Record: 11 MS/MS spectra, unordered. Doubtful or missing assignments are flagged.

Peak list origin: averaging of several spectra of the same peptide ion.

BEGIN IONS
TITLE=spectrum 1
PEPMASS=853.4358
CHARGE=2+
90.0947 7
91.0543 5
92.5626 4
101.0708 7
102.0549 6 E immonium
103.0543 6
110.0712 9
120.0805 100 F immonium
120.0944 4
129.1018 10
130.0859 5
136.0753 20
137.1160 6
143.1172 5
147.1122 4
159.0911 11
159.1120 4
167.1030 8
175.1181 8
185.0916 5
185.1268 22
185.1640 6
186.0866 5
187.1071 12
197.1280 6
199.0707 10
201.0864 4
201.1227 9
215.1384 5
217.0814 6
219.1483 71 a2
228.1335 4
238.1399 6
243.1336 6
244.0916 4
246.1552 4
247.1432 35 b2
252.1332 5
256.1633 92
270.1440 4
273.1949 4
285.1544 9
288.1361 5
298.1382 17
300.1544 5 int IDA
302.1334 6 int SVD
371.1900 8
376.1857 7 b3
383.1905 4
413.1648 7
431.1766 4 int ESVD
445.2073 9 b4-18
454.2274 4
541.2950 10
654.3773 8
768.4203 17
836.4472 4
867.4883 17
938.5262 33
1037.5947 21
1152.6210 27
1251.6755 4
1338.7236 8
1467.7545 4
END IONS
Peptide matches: {"FVESVDVAVN[+0.9840]LGIDAR[+0.9840]": "weak"}

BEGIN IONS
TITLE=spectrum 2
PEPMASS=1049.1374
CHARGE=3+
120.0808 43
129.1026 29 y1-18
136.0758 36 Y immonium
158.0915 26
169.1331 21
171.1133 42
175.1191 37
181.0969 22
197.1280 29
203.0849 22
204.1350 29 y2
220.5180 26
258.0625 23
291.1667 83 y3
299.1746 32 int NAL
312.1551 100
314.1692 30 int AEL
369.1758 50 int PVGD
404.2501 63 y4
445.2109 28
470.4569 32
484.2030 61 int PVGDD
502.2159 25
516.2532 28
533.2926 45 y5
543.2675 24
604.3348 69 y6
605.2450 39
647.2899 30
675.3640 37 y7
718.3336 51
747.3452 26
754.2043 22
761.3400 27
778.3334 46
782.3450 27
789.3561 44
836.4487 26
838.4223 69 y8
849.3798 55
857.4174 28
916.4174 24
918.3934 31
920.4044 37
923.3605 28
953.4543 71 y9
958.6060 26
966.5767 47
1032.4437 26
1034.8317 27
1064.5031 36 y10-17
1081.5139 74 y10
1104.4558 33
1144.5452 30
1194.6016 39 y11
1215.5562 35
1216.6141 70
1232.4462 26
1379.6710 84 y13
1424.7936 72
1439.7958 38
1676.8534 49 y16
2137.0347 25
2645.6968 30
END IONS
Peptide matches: {"M[+15.9949]M[+15.9949]AAPVGDDVYGDDPTVNALQDYAAELSGK": "strong"}

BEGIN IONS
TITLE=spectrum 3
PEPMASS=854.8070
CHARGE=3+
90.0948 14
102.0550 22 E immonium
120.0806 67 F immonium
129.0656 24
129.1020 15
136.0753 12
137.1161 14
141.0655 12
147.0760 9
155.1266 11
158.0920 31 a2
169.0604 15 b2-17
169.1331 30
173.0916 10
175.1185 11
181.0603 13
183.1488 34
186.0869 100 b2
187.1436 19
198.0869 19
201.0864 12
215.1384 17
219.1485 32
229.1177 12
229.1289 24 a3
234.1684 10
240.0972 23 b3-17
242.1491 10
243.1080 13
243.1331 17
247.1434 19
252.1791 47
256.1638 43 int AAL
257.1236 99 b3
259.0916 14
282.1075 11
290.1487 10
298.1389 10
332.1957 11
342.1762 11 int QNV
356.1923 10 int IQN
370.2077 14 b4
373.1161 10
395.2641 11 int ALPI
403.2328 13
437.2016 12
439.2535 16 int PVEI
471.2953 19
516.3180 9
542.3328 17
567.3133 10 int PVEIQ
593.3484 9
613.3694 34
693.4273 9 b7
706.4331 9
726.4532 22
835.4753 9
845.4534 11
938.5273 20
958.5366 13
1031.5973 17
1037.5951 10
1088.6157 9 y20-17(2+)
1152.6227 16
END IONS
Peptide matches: {"NAALPILF[+0.9840]AALLAEEPVEIQNVPK[+0.9840]": "weak"}

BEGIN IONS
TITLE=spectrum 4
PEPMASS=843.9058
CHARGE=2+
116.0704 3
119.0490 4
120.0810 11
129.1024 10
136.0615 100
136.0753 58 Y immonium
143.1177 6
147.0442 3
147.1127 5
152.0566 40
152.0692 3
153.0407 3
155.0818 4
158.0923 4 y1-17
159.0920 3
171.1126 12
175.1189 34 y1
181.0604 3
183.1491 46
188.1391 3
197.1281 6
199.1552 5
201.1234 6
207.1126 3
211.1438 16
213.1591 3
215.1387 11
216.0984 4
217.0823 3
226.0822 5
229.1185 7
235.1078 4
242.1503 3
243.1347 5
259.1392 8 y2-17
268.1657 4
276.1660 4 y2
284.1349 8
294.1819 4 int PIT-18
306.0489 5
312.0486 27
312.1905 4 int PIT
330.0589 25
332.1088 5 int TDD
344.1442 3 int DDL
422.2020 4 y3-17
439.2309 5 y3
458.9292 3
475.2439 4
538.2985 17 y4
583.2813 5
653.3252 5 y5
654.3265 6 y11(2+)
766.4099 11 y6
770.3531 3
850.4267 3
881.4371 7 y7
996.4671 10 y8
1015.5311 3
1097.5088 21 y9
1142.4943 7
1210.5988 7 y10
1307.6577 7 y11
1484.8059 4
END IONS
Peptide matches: {"[+45.9877]-LGYPITDDLDVYTR": "very strong"}

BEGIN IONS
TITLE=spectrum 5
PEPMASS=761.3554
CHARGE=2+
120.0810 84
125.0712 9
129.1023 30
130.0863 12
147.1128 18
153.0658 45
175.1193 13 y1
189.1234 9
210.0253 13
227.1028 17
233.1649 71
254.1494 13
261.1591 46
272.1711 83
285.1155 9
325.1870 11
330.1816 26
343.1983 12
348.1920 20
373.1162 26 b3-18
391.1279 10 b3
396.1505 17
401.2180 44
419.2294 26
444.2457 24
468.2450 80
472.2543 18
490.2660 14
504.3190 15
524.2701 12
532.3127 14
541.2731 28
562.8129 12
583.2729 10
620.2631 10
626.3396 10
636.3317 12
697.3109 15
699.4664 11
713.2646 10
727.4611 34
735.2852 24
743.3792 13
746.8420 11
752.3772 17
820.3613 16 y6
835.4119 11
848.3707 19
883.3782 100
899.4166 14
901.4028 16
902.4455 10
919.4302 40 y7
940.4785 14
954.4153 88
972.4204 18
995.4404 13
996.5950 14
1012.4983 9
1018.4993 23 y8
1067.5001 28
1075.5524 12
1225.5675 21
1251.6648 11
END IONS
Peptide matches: {"ENM[+15.9949]LVVEDIC[+57.0215]QR": "strong"}

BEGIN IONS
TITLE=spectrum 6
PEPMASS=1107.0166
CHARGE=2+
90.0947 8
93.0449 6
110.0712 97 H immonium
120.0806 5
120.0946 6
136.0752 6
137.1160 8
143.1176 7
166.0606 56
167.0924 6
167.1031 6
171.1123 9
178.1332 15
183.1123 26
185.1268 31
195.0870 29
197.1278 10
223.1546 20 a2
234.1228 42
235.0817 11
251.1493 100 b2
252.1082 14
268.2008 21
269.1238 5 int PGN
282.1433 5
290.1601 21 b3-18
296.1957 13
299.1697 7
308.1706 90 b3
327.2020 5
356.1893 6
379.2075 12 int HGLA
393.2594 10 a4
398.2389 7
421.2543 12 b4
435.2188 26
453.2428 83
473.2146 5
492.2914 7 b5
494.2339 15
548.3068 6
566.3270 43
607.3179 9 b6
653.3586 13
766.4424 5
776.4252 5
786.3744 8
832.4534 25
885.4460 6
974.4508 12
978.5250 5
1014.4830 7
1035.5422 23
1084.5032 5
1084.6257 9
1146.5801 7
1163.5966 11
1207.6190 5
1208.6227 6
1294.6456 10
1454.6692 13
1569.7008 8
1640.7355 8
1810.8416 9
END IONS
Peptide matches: {"IHGLADCM[+57.0215]QGEM[+57.0215]ISLPGNR[+57.0215]": "moderate", "IHGLADCM[+57.0215]QGE[+57.0215]MISLPGNR[+57.0215]": "very weak"}
These differ only in where the modification sits.

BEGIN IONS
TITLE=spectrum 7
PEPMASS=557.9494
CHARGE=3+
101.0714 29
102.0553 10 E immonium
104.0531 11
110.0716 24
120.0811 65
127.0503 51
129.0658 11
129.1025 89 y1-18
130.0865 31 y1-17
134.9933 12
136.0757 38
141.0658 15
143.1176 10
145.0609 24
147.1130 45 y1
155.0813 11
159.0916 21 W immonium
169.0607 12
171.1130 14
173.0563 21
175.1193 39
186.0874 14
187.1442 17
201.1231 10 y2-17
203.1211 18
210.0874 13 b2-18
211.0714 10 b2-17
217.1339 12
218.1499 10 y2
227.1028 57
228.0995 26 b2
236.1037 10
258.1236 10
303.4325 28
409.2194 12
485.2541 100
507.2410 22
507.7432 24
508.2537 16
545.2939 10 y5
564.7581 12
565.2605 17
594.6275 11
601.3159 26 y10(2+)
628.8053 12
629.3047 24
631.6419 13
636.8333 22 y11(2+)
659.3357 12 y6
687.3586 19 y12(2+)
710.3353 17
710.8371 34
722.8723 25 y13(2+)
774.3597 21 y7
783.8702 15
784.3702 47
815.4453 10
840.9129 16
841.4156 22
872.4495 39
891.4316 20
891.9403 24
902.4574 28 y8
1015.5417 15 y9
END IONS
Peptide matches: {"[+42.0106]-ANATAWLKDNPETAK": "very strong"}

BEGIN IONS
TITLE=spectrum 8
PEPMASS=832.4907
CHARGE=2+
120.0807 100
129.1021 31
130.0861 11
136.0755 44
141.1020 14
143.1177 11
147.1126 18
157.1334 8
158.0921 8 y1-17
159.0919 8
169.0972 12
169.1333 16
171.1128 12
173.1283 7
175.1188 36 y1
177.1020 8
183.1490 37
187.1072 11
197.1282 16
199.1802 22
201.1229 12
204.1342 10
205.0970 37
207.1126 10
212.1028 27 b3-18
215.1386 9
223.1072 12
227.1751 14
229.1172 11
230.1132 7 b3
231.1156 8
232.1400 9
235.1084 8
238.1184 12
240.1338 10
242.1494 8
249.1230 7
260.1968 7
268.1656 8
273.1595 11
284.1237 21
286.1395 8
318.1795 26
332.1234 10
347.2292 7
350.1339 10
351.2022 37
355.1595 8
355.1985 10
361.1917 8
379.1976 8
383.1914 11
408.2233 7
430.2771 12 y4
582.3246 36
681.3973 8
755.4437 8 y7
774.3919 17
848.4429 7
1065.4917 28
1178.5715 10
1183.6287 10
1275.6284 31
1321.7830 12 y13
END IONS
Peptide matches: {"ASAIPVLSGLPLDAIAR": "strong"}

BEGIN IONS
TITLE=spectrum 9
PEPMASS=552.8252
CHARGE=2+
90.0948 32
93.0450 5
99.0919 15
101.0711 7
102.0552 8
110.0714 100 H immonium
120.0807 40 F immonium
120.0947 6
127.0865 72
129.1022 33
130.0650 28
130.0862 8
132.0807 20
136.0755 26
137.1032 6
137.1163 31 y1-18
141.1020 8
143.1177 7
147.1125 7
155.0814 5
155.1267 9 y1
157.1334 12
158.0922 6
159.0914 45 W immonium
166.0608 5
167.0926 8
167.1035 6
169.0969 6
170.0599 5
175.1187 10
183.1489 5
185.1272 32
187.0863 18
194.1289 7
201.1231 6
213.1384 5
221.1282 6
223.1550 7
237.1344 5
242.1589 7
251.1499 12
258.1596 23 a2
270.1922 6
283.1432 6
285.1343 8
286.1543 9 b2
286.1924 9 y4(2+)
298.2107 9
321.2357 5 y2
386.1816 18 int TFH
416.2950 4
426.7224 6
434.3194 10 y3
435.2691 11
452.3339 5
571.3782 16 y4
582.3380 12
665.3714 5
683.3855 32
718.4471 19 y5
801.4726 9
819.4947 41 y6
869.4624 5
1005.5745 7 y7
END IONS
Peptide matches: {"VWTFHLR[+10.0083]K[+8.0142]": "very strong"}

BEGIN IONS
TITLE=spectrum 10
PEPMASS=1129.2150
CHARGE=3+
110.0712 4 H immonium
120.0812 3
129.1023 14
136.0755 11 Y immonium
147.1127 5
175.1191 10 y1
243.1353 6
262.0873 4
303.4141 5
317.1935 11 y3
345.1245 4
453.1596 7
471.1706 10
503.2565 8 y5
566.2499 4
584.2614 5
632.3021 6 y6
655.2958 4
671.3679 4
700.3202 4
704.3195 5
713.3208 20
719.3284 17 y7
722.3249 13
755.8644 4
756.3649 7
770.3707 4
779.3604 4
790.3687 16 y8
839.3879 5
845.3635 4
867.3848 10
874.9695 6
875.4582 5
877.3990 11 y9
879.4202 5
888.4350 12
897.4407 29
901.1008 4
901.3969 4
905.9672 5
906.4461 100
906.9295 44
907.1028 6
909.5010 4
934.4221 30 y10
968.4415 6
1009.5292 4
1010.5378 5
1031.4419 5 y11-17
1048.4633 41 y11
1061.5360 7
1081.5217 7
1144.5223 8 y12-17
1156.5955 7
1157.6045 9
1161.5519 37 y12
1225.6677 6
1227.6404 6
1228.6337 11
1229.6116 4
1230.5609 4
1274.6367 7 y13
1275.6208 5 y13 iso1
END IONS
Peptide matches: {"LYMHRIEKDWYTLM[+15.9949]NTIINGSASEADAAR": "weak", "LYM[+15.9949]HRIEKDWYTLMNTIINGSASEADAAR": "very weak"}
These differ only in where the modification sits.

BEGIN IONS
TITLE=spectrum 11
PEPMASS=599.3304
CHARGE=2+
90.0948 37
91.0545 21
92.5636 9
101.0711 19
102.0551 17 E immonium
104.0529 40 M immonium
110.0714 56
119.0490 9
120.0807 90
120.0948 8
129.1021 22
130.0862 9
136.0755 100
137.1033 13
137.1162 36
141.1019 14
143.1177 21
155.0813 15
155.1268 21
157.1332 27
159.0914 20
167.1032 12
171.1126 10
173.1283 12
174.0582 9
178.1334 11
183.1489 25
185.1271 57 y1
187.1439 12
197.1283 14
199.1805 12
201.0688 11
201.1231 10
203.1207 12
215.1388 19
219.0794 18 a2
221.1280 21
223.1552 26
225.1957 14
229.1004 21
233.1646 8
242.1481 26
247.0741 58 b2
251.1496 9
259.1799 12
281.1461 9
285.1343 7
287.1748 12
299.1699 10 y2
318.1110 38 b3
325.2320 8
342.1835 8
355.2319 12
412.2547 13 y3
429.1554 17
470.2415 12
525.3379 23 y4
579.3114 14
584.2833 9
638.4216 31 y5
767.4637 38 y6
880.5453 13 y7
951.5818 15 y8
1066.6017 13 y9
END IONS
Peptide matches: {"MDALELLINR[+10.0083]": "very strong"}

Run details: This one is from Escherichia coli. For these spectra the fragmentation method was HCD.